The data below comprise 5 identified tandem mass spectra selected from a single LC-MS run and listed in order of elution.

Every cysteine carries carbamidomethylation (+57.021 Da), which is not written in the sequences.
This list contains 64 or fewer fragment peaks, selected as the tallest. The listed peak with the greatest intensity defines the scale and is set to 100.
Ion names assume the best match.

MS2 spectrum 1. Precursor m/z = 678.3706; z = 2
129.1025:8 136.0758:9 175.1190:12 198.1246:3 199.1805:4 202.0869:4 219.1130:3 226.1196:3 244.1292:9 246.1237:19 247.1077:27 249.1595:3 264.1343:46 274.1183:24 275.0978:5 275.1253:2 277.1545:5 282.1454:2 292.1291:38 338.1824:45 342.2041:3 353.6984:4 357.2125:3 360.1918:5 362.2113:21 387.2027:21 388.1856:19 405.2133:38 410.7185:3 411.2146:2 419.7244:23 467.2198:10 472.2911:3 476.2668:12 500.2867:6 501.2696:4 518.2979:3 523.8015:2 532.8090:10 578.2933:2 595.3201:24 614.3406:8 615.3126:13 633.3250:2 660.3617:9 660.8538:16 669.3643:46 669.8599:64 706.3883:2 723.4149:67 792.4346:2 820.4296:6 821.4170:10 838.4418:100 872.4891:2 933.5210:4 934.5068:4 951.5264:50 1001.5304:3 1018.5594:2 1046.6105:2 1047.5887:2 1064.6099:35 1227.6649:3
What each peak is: y1 +R (175.12) | y2 +Y (338.18) | y4 +KE (595.32) | y5 +K (723.41) | y5²⁺ (362.21) | y6 +D (838.44) | y6²⁺ (419.72) | y7 +L (951.53) | y7²⁺ (476.27) | y8 +L (1064.61) | y8²⁺ (532.81) | y9 +Y (1227.66) | y9²⁺ (614.34) | b2 +QY (292.13) | b3 +L (405.21) | b4 +L (518.30) | b5 +D (633.33) | b8 +KKE (1018.56) | y4-NH3 (578.29) | y5-NH3 (706.39) | y5-NH3²⁺ (353.70) | y6-H2O (820.43) | y6-NH3 (821.42) | y6-H2O²⁺ (410.72) | y6-NH3²⁺ (411.21) | y7-H2O (933.52) | y7-NH3 (934.51) | y8-NH3 (1047.59) | y8-H2O²⁺ (523.80) | b2-H2O (274.12) | b3-H2O (387.20) | b3-NH3 (388.19) | b4-H2O (500.29) | b4-NH3 (501.27) | b5-H2O (615.31) | b7-NH3 (872.49) | b8-NH3 (1001.53) | a2 (264.13) | precursor-H2O²⁺ (669.36) | precursor-NH3²⁺ (669.86) | int(DK) (244.13) | int(YL-CO) (249.16) | int(YL) (277.15) | int(LLD) (342.20) | int(LDK) (357.21) | imm. Y (136.08)
Interpretation: QYLLDKKEYR, 99%
Precursor mass error: +1.6 ppm
Neutral mass: 1354.727 Da

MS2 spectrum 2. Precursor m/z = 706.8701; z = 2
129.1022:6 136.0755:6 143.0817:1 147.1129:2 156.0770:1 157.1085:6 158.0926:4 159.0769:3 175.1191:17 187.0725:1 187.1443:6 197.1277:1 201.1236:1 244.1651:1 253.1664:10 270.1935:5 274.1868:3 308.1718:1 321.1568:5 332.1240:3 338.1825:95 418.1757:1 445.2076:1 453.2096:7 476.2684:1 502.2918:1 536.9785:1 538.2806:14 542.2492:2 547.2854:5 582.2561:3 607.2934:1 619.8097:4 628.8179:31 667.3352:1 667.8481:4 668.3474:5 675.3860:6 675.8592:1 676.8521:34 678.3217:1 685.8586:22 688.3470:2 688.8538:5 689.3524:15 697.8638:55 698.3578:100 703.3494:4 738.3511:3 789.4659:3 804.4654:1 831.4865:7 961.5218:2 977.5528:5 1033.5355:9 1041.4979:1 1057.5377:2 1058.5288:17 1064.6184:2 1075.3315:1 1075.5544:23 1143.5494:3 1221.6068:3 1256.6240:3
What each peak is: y1 +R (175.12) | y2 +Y (338.18) | y3 +D (453.21) | y4 +E (582.26) | y5 +R (738.35) | y8 +LYE (1143.55) | b2 +IR (270.19) | b5 +LYE (675.39) | b6 +R (831.49) | b8 +ED (1075.55) | b8²⁺ (538.28) | b9²⁺ +Y (619.81) | y1-H2O (157.11) | y1-NH3 (158.09) | y2-NH3 (321.16) | b2-NH3 (253.17) | b8-H2O (1057.54) | b8-NH3 (1058.53) | b9-NH3 (1221.61) | precursor-H2O²⁺ (697.86) | precursor-NH3²⁺ (698.36) | imm. Y (136.08)
Interpretation: IRLYEREDYR, 99%
Precursor mass error: +3.4 ppm
Neutral mass: 1411.726 Da

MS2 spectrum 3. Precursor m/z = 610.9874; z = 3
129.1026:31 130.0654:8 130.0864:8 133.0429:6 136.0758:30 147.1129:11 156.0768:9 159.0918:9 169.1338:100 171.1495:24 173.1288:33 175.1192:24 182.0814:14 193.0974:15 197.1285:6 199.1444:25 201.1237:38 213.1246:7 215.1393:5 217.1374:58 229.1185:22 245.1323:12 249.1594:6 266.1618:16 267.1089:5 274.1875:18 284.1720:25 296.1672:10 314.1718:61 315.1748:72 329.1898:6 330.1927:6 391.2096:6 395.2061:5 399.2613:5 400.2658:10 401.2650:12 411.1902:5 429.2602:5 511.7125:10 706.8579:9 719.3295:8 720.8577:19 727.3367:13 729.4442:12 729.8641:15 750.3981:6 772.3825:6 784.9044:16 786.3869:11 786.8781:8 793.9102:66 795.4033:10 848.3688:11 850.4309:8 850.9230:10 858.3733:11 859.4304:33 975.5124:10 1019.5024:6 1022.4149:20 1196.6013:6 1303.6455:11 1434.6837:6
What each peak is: y1 +K (147.11) | y2 +H (284.17) | y6 (727.34) | y7 +M (858.37) | y10 +PIK (1196.60) | y12²⁺ +FR (750.40) | y13²⁺ +S (793.91) | y14²⁺ +M (859.43) | b2 +LM (245.13) | y1-H2O (129.10) | y1-NH3 (130.09) | y2-H2O (266.16) | y3-H2O (395.21) | y13-H2O²⁺ (784.90) | y14-H2O²⁺ (850.43) | y14-NH3²⁺ (850.92) | a2 (217.14) | int(SFR) (391.21)
Interpretation: LMSFRPIKMDAQEHK, 99%
Precursor mass error: +6.7 ppm
Neutral mass: 1829.940 Da

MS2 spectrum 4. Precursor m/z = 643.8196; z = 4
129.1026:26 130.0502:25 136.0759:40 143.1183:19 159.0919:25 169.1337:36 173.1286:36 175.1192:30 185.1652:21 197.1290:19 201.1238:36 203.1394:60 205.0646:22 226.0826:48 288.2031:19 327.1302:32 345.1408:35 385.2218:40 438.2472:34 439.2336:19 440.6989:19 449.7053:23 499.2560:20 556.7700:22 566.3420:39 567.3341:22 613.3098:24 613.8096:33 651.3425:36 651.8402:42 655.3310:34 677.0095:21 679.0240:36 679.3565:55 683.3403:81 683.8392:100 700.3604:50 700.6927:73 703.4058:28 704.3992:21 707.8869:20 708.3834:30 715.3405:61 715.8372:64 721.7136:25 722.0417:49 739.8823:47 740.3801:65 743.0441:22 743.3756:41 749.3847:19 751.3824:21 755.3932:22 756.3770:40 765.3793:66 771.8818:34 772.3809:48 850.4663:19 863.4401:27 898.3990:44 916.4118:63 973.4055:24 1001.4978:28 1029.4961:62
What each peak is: y1 +R (175.12) | y3 +YT (439.23) | y4 +K (567.33) | y5 +H (704.40) | y9²⁺ (613.81) | y11²⁺ +GM(ox) (715.84) | y12²⁺ +I (772.38) | y16³⁺ (677.01) | y17³⁺ +A (700.69) | y18³⁺ +Q (743.38) | b1 +(ac)-S (130.05) | b3 +NT (345.14) | b8 (916.41) | b9 +I (1029.50) | y11-CH4SO²⁺ (683.84) | y12-CH4SO²⁺ (740.38) | y14-H2O²⁺ (863.44) | b2-H2O (226.08) | b3-H2O (327.13) | b8-H2O (898.40) | b8-H2O²⁺ (449.71) | imm. Y (136.08)
Interpretation: (ac)-SNTQAERSIIGM(ox)IDM(ox)FHKYTR, 99%
Precursor mass error: +11.0 ppm
Neutral mass: 2571.249 Da

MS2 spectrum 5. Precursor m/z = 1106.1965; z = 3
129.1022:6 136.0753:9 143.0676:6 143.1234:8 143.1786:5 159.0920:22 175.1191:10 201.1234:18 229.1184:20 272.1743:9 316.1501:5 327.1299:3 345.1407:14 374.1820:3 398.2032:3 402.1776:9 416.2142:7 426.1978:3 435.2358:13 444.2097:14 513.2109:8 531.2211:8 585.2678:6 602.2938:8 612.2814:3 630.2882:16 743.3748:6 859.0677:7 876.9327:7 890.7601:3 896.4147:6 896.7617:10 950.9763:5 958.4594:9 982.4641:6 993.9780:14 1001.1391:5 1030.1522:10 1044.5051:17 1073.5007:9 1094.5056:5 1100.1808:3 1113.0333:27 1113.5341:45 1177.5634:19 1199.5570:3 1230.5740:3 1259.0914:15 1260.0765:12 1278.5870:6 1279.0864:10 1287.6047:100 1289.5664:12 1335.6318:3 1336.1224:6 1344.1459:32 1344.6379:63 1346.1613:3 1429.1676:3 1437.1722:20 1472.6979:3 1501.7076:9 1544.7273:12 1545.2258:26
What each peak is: y1 +R (175.12) | y2 +P (272.17) | y3 +Y (435.24) | y14²⁺ (876.93) | y16²⁺ +SF (993.98) | y17²⁺ +T (1044.51) | y18²⁺ +H (1113.03) | y19²⁺ +E (1177.56) | y20²⁺ +Y (1259.09) | y21²⁺ +G (1287.60) | y22²⁺ +I (1344.15) | y23²⁺ +W (1437.17) | y24²⁺ +A (1472.70) | y25³⁺ +G (1001.14) | y26²⁺ +S (1544.73) | y26³⁺ (1030.15) | b2 +VE (229.12) | b3 +S (316.15) | b5 +GA (444.21) | b6 +W (630.29) | b7 +I (743.37) | y21-H2O²⁺ (1278.59) | y21-NH3²⁺ (1279.09) | y22-NH3²⁺ (1335.63) | b5-H2O (426.20) | b6-H2O (612.28) | a2 (201.12) | a5 (416.21) | a6 (602.29) | precursor-H2O³⁺ (1100.18) | int(ESGA) (345.14) | int(SGAW) (402.18) | int(YEHT) (531.22) | imm. Y (136.08) | imm. W (159.09) | y18²⁺ isotope (1113.53) | y22-NH3²⁺ isotope (1336.12) | y22²⁺ isotope (1344.64) | y26²⁺ isotope (1545.23)
Interpretation: VESGAWIGYEHTSFCGQQFILERGEYPR, 99%
Precursor mass error: +8.1 ppm
Neutral mass: 3315.568 Da

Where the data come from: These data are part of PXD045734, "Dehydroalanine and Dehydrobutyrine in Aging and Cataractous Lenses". Sample organism: Homo sapiens. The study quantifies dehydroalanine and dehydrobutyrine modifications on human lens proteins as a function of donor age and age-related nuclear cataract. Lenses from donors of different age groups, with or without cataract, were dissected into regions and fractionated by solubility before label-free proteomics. Recorded for this sample: material: lens fiber cells; extract: urea-insoluble fraction; lens region: inner nucleus. Cleavage enzyme: trypsin. Peptides were fragmented with HCD and the spectra were recorded on Q Exactive.